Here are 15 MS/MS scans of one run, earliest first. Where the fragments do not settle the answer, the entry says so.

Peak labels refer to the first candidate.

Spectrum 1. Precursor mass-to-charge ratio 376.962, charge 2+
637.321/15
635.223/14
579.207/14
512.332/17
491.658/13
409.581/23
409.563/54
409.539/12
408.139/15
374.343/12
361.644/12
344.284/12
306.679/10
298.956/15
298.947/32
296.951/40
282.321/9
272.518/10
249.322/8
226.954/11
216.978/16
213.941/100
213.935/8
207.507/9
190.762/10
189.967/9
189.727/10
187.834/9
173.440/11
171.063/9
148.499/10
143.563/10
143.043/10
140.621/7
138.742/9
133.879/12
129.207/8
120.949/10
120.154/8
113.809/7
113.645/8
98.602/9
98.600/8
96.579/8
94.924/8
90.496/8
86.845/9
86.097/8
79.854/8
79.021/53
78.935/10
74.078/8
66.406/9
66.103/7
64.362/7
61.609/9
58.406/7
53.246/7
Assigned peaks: none made
Best hit: none found
Precursor neutral mass: 751.909 Da

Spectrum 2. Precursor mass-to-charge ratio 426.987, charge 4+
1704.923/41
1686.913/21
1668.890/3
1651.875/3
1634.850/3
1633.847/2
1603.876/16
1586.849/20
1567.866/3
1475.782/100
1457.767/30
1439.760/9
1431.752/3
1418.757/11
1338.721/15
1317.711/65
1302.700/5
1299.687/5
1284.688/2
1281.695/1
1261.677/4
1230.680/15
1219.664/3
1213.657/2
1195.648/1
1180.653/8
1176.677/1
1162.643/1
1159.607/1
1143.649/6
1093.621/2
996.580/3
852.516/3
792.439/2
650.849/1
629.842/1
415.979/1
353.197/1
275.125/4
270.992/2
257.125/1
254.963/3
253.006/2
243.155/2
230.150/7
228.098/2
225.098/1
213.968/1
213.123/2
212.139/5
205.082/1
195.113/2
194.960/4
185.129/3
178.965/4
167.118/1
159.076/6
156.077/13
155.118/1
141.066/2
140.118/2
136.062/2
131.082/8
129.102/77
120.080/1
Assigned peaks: none made
Best hit: unassigned
Precursor neutral mass: 1703.919 Da

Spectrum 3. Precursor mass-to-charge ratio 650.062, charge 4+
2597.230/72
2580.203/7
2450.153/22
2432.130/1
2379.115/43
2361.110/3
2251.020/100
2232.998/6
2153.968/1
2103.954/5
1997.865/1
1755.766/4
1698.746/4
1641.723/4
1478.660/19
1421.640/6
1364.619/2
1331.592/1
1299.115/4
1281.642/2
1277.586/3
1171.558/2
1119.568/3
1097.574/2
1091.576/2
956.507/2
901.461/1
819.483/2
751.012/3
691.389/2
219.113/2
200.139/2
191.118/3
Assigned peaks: none made
Best hit: not identified
Precursor neutral mass: 2596.219 Da

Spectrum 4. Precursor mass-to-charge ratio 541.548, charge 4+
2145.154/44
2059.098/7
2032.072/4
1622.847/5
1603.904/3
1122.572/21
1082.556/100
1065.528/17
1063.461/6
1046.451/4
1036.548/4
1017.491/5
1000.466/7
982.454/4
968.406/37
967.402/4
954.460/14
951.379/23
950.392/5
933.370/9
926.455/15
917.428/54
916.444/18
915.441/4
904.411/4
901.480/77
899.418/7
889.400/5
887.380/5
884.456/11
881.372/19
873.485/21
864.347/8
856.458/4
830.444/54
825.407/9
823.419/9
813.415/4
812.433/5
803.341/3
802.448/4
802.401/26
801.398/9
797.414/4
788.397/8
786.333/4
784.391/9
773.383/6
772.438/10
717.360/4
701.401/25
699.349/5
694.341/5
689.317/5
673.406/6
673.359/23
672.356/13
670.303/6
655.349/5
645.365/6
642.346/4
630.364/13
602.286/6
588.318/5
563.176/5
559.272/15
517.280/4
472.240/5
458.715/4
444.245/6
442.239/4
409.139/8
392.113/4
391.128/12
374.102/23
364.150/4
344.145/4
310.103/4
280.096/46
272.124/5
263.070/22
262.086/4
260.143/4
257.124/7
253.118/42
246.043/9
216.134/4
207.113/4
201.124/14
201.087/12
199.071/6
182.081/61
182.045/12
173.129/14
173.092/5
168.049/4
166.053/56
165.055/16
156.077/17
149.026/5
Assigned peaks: none made
Best hit: no reliable match
Precursor neutral mass: 2162.163 Da
Seems to contain ions of: LSKDDIENM(ox), 2+, precursor 540.75. Ions: y1 166.053, b2 201.124, y2 280.096, y3 409.139, b4 444.245, b5 559.272, b6 672.356, b7 801.398, b8 915.441, y8 967.402

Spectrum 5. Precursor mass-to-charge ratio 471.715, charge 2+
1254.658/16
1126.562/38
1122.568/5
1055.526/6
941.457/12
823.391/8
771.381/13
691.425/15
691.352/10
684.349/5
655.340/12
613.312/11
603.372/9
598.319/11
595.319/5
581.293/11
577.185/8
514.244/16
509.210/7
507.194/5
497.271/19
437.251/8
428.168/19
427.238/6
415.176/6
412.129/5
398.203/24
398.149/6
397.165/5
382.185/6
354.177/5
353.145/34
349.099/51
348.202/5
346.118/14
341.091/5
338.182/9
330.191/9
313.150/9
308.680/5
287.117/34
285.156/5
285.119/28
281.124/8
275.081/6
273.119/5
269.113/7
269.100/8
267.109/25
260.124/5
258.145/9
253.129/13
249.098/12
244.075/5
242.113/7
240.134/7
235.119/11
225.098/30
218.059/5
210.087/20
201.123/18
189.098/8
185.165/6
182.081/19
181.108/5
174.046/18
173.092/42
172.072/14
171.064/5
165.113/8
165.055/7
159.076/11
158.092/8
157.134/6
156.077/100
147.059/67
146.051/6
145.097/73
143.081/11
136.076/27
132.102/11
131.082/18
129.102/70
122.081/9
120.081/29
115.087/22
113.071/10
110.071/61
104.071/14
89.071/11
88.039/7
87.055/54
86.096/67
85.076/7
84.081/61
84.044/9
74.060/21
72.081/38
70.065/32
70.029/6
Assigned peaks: none made
Best hit: unknown
Precursor neutral mass: 941.415 Da

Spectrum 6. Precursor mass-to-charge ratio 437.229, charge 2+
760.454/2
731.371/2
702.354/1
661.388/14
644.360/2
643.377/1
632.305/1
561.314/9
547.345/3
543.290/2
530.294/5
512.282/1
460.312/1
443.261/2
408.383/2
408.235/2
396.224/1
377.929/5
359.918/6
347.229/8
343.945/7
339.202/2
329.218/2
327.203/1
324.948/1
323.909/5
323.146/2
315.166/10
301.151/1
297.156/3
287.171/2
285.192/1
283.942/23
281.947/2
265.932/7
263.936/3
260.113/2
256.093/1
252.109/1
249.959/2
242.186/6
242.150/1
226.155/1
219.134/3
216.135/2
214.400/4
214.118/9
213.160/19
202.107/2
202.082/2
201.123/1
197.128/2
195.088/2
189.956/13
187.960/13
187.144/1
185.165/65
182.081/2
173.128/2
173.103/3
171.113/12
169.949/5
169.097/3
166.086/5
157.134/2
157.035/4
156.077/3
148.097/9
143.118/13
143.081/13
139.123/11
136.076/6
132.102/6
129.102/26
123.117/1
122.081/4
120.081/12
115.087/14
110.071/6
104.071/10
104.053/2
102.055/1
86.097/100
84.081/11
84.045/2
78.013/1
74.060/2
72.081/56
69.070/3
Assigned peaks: {"y1 +L": 132.102, "y6": 632.305, "y7 +V": 731.371, "b2 +AA": 143.081, "b3 +V": 242.150, "b4 +P": 339.202, "b5 +G": 396.224, "a2": 115.087, "imm V": 72.081, "imm T": 74.060, "imm L/I": 86.097, "imm M": 104.053}
Best hit: AAVPGMNTL (prob. 35%)
Precursor neutral mass: 872.443 Da

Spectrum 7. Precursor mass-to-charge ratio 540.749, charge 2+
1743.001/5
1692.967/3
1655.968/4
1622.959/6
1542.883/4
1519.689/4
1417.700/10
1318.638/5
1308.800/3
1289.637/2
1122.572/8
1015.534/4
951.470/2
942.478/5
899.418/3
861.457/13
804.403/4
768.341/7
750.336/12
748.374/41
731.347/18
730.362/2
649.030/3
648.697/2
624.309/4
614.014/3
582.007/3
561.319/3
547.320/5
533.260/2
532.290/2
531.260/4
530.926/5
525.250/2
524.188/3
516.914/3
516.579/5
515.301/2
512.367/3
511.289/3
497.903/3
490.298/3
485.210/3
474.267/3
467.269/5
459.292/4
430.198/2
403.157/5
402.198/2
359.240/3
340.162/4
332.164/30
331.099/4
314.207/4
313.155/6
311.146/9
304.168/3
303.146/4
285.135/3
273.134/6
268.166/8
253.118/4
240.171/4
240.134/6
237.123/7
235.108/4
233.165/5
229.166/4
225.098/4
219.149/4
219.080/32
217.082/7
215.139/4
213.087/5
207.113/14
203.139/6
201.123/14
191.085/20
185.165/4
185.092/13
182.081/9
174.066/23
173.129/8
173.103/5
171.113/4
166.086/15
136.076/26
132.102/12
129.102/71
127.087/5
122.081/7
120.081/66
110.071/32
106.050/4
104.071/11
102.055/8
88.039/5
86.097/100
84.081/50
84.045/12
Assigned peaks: none made
Best hit: unknown
Precursor neutral mass: 1079.483 Da

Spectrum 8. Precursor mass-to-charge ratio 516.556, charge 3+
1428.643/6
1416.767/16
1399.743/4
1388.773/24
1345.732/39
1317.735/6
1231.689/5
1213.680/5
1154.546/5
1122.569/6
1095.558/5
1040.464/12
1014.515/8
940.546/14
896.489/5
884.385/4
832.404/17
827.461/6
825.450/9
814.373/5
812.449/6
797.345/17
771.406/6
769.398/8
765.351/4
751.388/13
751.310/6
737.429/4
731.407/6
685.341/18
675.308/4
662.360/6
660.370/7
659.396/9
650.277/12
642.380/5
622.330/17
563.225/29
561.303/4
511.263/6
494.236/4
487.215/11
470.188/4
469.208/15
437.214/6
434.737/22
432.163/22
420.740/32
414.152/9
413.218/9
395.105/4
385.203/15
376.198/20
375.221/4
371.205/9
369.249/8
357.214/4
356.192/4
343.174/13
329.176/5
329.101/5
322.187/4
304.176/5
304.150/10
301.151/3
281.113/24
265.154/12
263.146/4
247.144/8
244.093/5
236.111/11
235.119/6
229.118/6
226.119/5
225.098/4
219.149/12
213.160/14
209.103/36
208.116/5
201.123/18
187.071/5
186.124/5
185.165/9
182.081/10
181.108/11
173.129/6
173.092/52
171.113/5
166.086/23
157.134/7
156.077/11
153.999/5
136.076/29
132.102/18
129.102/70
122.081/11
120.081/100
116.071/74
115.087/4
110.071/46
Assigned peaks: none made
Best hit: no confident match
Precursor neutral mass: 1546.646 Da
Seems to contain ions of: HAIDGKFVF, 2+, precursor 517.28. Ions: y1 166.086, b2 209.103, y2 265.154, b3 322.187, b4 437.214, b5 494.236, b6 622.330, b7 769.398, y7 825.450, y8 896.489

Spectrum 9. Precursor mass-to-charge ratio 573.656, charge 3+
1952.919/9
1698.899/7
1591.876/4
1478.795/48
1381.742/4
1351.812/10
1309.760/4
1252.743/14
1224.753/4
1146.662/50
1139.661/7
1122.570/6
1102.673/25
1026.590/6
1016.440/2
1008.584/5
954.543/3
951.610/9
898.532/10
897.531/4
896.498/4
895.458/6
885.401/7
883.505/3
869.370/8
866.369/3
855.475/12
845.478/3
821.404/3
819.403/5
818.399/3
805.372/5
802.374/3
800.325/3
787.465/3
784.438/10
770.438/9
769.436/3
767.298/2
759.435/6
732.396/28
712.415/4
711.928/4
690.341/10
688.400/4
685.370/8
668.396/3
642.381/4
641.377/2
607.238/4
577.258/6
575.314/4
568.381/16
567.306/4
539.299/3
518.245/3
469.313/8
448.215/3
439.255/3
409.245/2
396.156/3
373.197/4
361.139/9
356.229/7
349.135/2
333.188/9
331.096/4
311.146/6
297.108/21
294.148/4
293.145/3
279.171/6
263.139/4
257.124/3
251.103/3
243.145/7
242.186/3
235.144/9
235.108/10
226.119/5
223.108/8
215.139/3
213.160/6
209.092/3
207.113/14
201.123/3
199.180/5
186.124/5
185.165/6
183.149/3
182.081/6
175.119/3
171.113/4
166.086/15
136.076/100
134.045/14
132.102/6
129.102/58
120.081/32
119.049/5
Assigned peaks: {"y1 +D": 134.045, "y2 +Y": 297.108, "b2 +NK": 243.145, "b3 +I": 356.229, "b4 +L": 469.313, "b5 +V": 568.381, "b10": 1139.661, "b11 +L": 1252.743, "b12 +V": 1351.812, "b13++ +A": 711.928, "b2-NH3": 226.119, "a11": 1224.753, "imm Y": 136.076}
Best hit: NKILVKQSPMLVAYD (prob. 95%)
Molecular formula: C78H131N19O22S; Precursor neutral mass: 1717.946 Da
Likely also present: KLPSVEGLHAIVVSDR, 3+, precursor 574.00. Ions: y1 175.119, b2 242.186, y5 575.314, y6 688.400, y7 759.435, y8 896.498, y13 1381.742, y14 1478.795, y15 1591.876

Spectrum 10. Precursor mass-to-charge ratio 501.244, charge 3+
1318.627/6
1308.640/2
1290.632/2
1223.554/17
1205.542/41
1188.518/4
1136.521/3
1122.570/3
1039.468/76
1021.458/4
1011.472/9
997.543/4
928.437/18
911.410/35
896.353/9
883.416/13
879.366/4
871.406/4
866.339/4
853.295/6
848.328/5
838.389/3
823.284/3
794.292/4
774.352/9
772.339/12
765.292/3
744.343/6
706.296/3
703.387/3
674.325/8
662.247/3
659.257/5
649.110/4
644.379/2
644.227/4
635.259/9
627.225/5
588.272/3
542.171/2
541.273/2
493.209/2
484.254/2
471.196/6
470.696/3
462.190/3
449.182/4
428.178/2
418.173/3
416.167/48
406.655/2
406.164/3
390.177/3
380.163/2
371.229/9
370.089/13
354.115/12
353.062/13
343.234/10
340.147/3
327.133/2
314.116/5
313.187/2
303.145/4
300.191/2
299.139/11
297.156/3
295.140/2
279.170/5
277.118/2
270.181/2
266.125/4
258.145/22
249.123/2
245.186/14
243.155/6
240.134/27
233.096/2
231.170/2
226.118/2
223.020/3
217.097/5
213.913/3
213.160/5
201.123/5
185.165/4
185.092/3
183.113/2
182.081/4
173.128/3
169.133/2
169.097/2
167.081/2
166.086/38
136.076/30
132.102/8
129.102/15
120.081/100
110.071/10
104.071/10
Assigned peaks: {"y1 +F": 166.086, "y2 +L": 279.170, "b6": 588.272, "b7 +W": 774.352, "b8 +H": 911.410, "b9 +Q": 1039.468, "b10 +P": 1136.521, "b11 +S": 1223.554, "b9-H2O": 1021.458, "b11-H2O": 1205.542, "b12-H2O": 1318.627, "a8": 883.416, "a9": 1011.472, "imm H": 110.071, "imm F": 120.081}
Best hit: RTAGDSWHQPSLF (prob. 95%)
Molecular formula: C67H96N20O20; Precursor neutral mass: 1500.710 Da

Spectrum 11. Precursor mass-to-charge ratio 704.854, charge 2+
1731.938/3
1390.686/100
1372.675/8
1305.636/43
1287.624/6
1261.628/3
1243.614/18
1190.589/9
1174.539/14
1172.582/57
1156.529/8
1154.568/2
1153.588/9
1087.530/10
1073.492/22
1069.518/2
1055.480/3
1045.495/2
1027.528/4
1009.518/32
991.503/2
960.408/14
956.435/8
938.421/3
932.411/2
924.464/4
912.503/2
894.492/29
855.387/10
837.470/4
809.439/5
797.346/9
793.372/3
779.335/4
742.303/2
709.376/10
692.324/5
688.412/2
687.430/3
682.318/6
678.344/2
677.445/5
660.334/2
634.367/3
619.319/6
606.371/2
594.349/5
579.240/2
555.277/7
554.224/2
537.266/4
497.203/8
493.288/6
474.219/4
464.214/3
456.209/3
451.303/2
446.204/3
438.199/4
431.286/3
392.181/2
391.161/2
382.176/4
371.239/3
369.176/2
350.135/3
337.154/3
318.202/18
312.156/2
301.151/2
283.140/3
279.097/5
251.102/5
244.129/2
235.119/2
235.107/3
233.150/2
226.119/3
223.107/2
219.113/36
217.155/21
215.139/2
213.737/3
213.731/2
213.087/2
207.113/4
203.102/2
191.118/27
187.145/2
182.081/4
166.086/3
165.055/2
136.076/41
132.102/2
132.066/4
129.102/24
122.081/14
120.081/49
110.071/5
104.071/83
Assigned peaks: none made
Best hit: unassigned
Precursor neutral mass: 1407.693 Da

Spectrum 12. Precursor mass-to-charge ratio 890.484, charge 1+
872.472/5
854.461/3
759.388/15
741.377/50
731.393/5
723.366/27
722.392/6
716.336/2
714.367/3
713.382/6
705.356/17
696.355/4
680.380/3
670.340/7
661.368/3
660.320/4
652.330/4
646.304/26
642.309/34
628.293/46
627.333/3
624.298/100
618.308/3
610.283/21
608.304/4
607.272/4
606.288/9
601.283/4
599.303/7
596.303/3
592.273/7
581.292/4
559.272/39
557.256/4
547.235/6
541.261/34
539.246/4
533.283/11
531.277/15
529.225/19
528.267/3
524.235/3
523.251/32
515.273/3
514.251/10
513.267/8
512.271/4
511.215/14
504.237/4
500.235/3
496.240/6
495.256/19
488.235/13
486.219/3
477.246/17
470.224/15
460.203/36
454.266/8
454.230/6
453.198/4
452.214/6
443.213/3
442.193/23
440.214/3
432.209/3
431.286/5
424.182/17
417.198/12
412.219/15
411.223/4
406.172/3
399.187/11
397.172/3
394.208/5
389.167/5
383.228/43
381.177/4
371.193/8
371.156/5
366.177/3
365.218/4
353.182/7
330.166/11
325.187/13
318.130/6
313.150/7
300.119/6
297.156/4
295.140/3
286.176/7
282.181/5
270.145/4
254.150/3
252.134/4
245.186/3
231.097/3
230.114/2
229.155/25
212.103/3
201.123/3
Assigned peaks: {"y2 +IL": 245.186, "y4 +VS": 431.286, "b3 +AAS": 230.114, "b5 +TE": 460.203, "b6 +V": 559.272, "b7 +S": 646.304, "b8 +I": 759.388, "b4-H2O": 313.150, "b5-H2O": 442.193, "b6-H2O": 541.261, "b7-H2O": 628.293, "b8-H2O": 741.377, "a5": 432.209, "a6": 531.277, "a7": 618.308, "a8": 731.393, "precursor-H2O": 872.472, "internal STE-H2O": 300.119, "internal STE": 318.130, "internal TEV": 330.166, "internal ASTE": 389.167, "internal STEV": 417.198}
Best hit: AASTEVSIL (prob. 90%)
Molecular formula: C38H67N9O15; Precursor neutral mass: 889.477 Da
Likely also present: VPNQYNPLRGSVAPGPL, 2+, precursor 889.98. Ions: y2 229.155, y3 286.176, y4 383.228, y5 454.266, b6 716.336

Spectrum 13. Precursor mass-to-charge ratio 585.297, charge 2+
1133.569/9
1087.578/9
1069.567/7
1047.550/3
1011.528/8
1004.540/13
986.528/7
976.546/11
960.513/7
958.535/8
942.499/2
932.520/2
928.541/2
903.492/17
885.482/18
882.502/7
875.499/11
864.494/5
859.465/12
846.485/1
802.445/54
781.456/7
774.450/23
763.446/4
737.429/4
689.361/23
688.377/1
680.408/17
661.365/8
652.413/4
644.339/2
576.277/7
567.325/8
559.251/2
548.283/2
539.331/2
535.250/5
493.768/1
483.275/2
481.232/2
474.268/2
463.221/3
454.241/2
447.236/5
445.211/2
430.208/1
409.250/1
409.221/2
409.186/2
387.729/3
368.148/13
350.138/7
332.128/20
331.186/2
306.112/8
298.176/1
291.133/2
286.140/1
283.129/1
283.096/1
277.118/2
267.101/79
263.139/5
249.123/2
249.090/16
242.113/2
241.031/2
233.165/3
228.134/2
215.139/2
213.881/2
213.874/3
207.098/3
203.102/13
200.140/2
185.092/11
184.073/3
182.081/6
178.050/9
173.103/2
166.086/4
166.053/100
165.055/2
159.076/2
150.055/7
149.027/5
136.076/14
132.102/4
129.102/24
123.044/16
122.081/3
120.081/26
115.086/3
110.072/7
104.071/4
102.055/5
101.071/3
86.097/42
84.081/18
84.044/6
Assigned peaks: none made
Best hit: unidentified
Precursor neutral mass: 1168.579 Da

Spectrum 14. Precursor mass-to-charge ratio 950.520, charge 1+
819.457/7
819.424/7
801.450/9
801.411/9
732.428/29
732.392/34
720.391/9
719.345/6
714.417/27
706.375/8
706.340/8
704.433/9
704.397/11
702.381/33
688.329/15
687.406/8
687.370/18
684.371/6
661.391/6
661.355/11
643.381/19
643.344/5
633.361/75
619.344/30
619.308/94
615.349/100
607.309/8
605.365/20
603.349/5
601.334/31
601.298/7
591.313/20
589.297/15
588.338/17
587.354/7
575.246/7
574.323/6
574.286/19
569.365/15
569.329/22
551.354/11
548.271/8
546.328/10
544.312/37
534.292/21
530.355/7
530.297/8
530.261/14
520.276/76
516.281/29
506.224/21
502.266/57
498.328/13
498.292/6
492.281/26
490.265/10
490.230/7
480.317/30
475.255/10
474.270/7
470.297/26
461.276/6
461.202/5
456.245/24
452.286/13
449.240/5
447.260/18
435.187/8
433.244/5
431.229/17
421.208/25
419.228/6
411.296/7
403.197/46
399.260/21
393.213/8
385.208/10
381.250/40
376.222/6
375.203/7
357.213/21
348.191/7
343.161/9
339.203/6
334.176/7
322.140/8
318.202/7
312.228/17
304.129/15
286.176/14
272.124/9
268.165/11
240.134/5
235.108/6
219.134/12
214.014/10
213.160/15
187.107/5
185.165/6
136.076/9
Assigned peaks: {"y2 +SL": 219.134, "b2 +YA": 235.108, "b4 +AE": 435.187, "b5 +A": 506.224, "b6 +L": 619.308, "b7 +I": 732.392, "b8 +S": 819.424, "y5-H2O": 498.328, "b6-H2O": 601.298, "b8-H2O": 801.411, "a6": 591.313, "a7": 704.397, "imm Y": 136.076}
Best hit: YAAEALISL (prob. 90%)
Molecular formula: C44H71N9O14; Precursor neutral mass: 949.513 Da

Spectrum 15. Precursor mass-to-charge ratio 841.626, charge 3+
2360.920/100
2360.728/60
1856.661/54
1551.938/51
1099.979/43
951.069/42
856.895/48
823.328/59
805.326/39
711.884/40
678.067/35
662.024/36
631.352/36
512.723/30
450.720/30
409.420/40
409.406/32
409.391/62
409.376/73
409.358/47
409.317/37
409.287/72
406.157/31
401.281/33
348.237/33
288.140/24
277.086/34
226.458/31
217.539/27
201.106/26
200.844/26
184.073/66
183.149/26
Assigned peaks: none made
Best hit: unidentified
Precursor neutral mass: 2521.856 Da

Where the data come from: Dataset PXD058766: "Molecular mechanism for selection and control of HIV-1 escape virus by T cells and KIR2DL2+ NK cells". Species in the dataset: Homo sapiens and Human immunodeficiency virus 1. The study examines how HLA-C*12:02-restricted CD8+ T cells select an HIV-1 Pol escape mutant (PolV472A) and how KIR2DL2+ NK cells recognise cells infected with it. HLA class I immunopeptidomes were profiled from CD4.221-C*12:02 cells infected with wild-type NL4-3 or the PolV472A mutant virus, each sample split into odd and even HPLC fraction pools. HLA class I-peptide complexes immunoprecipitated with W6/32 from infected cells, acid-eluted, RP-HPLC pre-fractionated into odd/even pools; nanoLC C18 60 min gradient, Q Exactive HF-X DDA, HCD. Recorded for this sample: strain: CD4.221-C*12:02; material: B lymphoblastoid cells; treatment: HIV-1 NL4-3 PolV472A infection; genotype: virus Pol V472A mutant; time: 3 days post infection; extract: HLA class I peptides (W6/32 immunoprecipitation); fraction: odd fraction pool. The peptides were analyzed without enzymatic digestion.